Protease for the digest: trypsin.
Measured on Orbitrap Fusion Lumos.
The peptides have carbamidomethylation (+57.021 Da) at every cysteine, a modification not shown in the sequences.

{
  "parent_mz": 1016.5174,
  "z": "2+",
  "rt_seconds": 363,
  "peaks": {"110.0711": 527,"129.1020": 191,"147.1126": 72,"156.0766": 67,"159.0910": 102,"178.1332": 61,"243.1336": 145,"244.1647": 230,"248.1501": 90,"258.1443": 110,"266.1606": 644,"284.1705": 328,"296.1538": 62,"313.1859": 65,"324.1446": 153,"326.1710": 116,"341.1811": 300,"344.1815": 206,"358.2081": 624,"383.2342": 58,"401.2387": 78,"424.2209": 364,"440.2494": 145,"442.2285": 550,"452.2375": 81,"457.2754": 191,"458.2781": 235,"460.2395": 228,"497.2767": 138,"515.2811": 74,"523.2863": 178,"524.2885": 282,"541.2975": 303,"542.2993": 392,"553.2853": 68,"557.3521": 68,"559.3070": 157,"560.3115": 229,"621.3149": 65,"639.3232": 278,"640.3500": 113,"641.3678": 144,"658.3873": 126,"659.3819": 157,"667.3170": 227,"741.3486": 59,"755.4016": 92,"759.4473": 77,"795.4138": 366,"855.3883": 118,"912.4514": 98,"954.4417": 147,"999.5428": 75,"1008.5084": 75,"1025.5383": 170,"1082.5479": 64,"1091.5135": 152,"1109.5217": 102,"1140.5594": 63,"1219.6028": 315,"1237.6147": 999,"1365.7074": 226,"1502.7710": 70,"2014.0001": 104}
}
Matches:
1) IETWHKPDLGTQENVHK (high)
Formula: C90H138N26O28; Theoretical neutral mass: 2031.0174 Da; Share of listed intensity explained: 47%; Cleavages seen: 12 of 16; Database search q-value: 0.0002
Ion assignments: y1 +K at 147.1126; y2 +H at 284.1705; y3 +V at 383.2342; y4 +N at 497.2767; y8 at 912.4514; y9 +L at 1025.5383; y10 +D at 1140.5594; y11 +P at 1237.6147; y12 +K at 1365.7074; y13 +H at 1502.7710; b2 +IE at 243.1336; b3 +T at 344.1815; b5 +WH at 667.3170; b6 +K at 795.4138; y1-H2O at 129.1020; y2-H2O at 266.1606; y9-NH3 at 1008.5084; y11-H2O at 1219.6028; b3-H2O at 326.1710; a5 at 639.3232; internal-KPD at 341.1811; internal-WHK at 452.2375; internal-TWHK at 553.2853; immonium H at 110.0711; immonium W at 159.0910